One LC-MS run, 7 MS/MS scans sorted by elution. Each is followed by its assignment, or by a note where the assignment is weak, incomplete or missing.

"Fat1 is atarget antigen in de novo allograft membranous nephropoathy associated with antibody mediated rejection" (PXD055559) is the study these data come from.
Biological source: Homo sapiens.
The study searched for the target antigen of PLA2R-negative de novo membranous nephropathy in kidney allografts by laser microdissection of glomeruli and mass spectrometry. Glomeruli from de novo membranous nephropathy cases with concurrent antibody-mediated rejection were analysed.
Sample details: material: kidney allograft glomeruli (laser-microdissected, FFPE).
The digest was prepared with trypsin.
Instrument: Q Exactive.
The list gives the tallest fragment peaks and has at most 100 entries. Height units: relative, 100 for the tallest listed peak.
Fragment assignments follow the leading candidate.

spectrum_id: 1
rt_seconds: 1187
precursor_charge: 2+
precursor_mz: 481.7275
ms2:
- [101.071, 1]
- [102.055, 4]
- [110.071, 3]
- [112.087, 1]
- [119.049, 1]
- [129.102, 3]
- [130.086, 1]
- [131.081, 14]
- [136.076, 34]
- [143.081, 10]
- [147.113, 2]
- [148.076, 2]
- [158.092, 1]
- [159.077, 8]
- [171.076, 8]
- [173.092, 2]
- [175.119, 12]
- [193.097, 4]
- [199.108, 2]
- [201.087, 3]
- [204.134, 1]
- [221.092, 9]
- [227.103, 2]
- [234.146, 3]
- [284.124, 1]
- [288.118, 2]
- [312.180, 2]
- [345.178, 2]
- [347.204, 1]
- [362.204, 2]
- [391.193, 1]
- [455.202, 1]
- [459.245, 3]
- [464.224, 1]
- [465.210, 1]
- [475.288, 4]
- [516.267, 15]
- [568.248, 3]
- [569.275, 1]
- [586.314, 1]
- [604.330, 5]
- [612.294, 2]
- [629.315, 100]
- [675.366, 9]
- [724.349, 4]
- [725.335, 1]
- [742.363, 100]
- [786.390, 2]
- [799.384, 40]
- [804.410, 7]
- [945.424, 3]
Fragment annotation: 110.07 = Imm-H, 112.09 = Imm-R-NH3, 136.08 = Imm-Y, 143.08 = GP[+15.9949]-CO internal, 158.09 = y1-NH3+, 171.08 = GP[+15.9949] internal, 175.12 = y1+, 193.10 = a2+, 199.11 = P[+15.9949]P[+15.9949]-CO internal, 221.09 = b2+, 227.10 = P[+15.9949]P[+15.9949] internal, 284.12 = GP[+15.9949]P[+15.9949] internal, 312.18 = y2+, 455.20 = P[+15.9949]GFH internal, 459.25 = y3+, 516.27 = y4+, 568.25 = P[+15.9949]P[+15.9949]GFH internal, 612.29 = y5-NH3+, 629.32 = y5+, 725.34 = y6-NH3+, 742.36 = y6+, 799.38 = y7+
Candidate: YGP[+15.9949]P[+15.9949]GFHR (fairly high)
Monoisotopic mass: 961.4406 Da | From protein: Collagen alpha-4(IV) chain (COL4A4, P53420)

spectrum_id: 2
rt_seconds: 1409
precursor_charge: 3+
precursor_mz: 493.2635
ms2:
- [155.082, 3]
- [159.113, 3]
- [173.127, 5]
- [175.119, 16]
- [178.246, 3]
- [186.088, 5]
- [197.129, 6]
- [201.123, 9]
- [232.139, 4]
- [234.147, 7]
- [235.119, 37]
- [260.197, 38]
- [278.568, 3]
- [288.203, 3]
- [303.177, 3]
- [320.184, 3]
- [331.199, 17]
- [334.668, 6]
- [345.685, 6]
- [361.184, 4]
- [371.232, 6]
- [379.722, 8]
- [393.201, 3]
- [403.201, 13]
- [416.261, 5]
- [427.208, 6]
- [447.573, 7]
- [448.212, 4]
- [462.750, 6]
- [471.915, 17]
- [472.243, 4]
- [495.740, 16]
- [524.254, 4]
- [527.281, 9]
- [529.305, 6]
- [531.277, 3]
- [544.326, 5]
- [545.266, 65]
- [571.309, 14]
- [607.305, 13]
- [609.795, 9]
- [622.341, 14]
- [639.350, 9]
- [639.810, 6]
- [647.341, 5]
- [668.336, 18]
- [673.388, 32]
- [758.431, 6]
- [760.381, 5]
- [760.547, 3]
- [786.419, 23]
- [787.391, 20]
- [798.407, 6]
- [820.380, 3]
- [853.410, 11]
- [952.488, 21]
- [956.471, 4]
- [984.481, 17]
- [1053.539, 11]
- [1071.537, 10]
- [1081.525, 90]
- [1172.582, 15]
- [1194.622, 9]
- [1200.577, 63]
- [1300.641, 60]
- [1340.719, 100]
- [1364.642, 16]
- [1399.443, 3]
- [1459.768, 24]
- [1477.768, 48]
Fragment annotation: 155.08 = PG internal, 186.09 = GQ internal, 235.12 = b2+, 260.20 = y2+, 345.69 = b6++, 371.23 = y3-H2O+, 403.20 = b7++, 495.74 = b9++, 529.31 = y9++, 545.27 = b10++, 609.80 = b11++, 622.34 = y11++, 668.34 = PGELRN[+0.9840] internal, 673.39 = y6+, 787.39 = b7-H2O+, 1071.54 = b10-H2O+, 1200.58 = b11-H2O+, 1340.72 = y12+, 1477.77 = parent+
Candidate: HPGELRN[+0.9840]GQVEIK (high)
Monoisotopic mass: 1476.7685 Da | From protein: C4b-binding protein alpha chain (C4BPA, P04003)

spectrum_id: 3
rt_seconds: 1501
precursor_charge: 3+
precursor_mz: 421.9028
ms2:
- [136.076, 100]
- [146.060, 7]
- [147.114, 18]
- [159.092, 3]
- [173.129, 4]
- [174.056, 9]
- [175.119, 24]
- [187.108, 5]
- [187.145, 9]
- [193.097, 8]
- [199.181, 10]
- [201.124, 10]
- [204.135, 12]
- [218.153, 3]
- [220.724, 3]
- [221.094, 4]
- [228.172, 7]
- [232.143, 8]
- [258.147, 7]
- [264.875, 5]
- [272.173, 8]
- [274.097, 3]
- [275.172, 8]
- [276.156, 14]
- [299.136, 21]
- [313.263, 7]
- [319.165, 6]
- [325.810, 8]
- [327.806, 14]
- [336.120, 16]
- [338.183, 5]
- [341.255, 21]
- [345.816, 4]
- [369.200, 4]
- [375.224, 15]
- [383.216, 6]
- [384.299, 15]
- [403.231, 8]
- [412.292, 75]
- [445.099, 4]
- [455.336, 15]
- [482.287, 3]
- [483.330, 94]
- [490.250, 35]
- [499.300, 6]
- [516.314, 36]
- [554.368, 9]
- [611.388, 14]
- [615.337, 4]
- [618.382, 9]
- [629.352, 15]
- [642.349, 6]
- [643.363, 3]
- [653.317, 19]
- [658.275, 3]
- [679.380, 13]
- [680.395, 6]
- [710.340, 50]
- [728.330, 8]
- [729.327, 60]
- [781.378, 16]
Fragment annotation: 136.08 = Imm-Y, 147.11 = y1+, 193.10 = GY-CO internal, 221.09 = GY internal, 228.17 = b2+, 258.15 = y2-H2O+, 276.16 = y2+, 313.26 = a3+, 336.12 = GYD internal, 341.26 = b3+, 375.22 = y3+, 384.30 = a4+, 412.29 = b4+, 455.34 = a5+, 483.33 = b5+, 490.25 = y4+, 554.37 = b6+, 611.39 = b7+, 653.32 = y5+, 710.34 = y6+, 781.38 = y7+
Candidate: K[+28.0313]ALAAAGYDVEK (fairly high)
Monoisotopic mass: 1262.6871 Da

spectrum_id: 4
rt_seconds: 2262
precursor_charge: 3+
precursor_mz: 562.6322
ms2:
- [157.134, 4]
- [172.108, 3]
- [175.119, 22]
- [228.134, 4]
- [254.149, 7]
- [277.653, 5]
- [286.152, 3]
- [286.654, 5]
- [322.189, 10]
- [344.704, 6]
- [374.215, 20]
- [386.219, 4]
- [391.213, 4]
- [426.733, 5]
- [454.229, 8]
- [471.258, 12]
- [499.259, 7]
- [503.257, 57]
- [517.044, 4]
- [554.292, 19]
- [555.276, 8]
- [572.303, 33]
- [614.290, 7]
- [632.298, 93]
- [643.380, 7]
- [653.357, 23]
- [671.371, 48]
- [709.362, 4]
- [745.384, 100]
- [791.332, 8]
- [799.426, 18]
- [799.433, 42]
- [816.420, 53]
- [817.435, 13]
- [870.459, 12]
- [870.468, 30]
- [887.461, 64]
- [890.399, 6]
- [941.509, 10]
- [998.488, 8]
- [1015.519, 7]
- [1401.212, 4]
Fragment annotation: 175.12 = y1+, 228.13 = VQ internal, 254.15 = b2-NH3+, 277.65 = b5-H2O++, 286.15 = y2-NH3+, 286.65 = b5++, 374.22 = y3+, 391.21 = b7-H2O++, 426.73 = b8-H2O++, 454.23 = b4-NH3+, 471.26 = b4+, 499.26 = y9-H2O++, 503.26 = y4+, 554.29 = b5-H2O+, 555.28 = b5-NH3+, 572.30 = b5+, 614.29 = y5-H2O+, 632.30 = y5+, 643.38 = a6+, 653.36 = b6-H2O+, 671.37 = b6+, 745.38 = y6+, 799.43 = b7+, 816.42 = y7+, 870.47 = b8+, 887.46 = y8+, 941.51 = b9+, 998.49 = y9-NH3+, 1015.52 = y9+
Candidate: QK[+14.0157]AETVQAALEEAQR (fairly high)
Monoisotopic mass: 1684.8744 Da | From protein: Laminin subunit beta-2 (LAMB2, P55268)

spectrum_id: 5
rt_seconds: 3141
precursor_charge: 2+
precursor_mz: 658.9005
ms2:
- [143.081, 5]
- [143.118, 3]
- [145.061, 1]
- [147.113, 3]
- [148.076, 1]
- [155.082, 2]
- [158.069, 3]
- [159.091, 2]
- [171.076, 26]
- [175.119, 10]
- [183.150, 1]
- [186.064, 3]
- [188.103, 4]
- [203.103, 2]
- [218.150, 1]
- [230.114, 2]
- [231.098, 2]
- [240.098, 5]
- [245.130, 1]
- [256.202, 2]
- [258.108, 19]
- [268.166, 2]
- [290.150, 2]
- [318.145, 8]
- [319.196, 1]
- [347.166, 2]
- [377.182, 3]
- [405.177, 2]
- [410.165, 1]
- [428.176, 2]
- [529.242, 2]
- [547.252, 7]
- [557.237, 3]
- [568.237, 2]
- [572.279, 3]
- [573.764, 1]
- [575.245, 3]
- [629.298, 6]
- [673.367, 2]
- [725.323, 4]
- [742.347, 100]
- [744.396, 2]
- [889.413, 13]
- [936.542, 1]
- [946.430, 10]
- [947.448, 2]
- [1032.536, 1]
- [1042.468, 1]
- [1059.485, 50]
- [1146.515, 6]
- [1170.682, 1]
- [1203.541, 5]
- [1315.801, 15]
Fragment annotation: 147.11 = y1+, 155.08 = b2+, 218.15 = y2+, 268.17 = b3+, 319.20 = y3+, 936.54 = y8+, 1170.68 = b11+
Candidate: GPLLNK[+14.0157]FLTTAK (very low)

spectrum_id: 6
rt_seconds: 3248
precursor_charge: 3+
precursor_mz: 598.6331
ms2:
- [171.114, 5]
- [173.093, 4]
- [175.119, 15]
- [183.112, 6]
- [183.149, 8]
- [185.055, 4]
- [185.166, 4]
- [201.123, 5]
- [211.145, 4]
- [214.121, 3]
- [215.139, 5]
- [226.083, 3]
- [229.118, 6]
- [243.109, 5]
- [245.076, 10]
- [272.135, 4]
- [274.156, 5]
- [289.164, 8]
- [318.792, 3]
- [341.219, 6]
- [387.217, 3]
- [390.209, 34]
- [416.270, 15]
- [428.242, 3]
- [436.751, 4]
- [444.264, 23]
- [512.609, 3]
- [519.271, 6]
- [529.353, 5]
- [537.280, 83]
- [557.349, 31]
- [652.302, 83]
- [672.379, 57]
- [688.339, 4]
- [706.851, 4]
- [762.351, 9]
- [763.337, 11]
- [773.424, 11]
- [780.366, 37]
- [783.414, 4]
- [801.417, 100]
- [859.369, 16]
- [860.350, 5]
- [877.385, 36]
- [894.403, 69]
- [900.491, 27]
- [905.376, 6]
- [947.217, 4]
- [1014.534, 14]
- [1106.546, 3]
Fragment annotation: 171.11 = GL internal, 175.12 = y1+, 201.12 = ID-CO internal, 214.12 = b4-NH3++, 229.12 = ID internal, 243.11 = NQ internal, 245.08 = DE internal, 272.14 = y2-NH3+, 274.16 = b2+, 289.16 = y2+, 390.21 = y3+, 416.27 = a4+, 444.26 = b4+, 519.27 = y4-H2O+, 529.35 = a5+, 537.28 = y4+, 557.35 = b5+, 652.30 = y5+, 672.38 = b6+, 762.35 = y6-H2O+, 763.34 = y6-NH3+, 773.42 = a7+, 780.37 = y6+, 783.41 = b7-H2O+, 801.42 = b7+, 877.39 = y7-NH3+, 894.40 = y7+, 900.49 = b8+, 1014.53 = b9+
Candidate: MK[+14.0157]GLIDEVNQDFTNR (fairly high)
Monoisotopic mass: 1792.8778 Da | From protein: Fibrinogen alpha chain (FGA, P02671)

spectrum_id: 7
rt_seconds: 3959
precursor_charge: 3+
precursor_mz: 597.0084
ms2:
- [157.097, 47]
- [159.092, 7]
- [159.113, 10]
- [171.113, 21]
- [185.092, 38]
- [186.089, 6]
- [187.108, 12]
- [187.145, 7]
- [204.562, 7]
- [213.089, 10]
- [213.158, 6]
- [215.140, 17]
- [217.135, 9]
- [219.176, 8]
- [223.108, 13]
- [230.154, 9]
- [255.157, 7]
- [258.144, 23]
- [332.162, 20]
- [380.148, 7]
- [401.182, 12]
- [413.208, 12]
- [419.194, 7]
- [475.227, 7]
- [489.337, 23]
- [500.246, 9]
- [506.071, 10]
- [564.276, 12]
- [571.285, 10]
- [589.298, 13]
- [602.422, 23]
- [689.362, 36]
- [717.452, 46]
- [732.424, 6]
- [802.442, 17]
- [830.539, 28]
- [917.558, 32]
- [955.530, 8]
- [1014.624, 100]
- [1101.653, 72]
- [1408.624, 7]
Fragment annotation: 157.10 = a2+, 159.11 = SV-CO internal, 171.11 = VA internal, 185.09 = b2+, 187.11 = SV internal, 258.14 = SVA internal, 332.16 = b3+, 401.18 = b4-H2O+, 419.19 = b4+, 489.34 = y4+, 500.25 = b5-H2O+, 571.29 = b6-H2O+, 589.30 = b6+, 602.42 = y5+, 717.45 = y6+, 830.54 = y7+, 917.56 = y8+, 1014.62 = y9+, 1101.65 = y10+
Candidate: SPFSVAVSPSLDLSK[+14.0157]IK (medium) or SPFSVAVSPSLDLSKIK[+14.0157] (very low)
The doubt is over which residue is modified.
From protein: Filamin-A (FLNA, P21333)